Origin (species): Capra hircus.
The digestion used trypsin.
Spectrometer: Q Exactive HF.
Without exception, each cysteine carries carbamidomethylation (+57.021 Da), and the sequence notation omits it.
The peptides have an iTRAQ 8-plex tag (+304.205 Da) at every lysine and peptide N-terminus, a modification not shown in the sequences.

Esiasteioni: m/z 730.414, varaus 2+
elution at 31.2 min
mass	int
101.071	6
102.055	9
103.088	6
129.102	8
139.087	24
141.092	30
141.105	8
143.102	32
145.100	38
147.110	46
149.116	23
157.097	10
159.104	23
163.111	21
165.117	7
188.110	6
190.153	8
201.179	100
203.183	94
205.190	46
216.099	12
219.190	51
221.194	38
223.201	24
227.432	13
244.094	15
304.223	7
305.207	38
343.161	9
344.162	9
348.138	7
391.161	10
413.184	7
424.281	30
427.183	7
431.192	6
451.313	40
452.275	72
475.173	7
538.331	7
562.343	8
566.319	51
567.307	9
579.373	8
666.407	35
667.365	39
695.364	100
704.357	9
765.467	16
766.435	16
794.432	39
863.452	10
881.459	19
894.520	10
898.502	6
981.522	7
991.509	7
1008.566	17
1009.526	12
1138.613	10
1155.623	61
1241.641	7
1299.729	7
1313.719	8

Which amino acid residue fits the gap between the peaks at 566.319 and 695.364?
Taking the difference yields 129.045, in agreement with glutamate (E), residue mass 129.043.

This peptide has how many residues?
7 residues.

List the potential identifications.
1. FNEVSQK (99%)

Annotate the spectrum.
695.364 b3, 452.275 b1, 566.319 b2, 451.313 y1, 667.365 a3, 794.432 b4, 666.407 y3, 424.281 a1, 881.459 b5, 1008.566 y6, 765.467 y4, 766.435 a4, 1009.526 b6, 894.520 y5, 863.452 b5-H2O, 102.055 imm E, 343.161 int(NEV), 562.343 y2-NH3, 579.373 y2, 991.509 b6-H2O, 981.522 a6, 538.331 a2, 101.071 imm Q

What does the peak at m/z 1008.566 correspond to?
m/z 1008.566 is y6: the last 6 residues (NEVSQK), charge 1+.

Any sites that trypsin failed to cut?
None present.

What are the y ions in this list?
y1, y2, y3, y4, y5 and y6.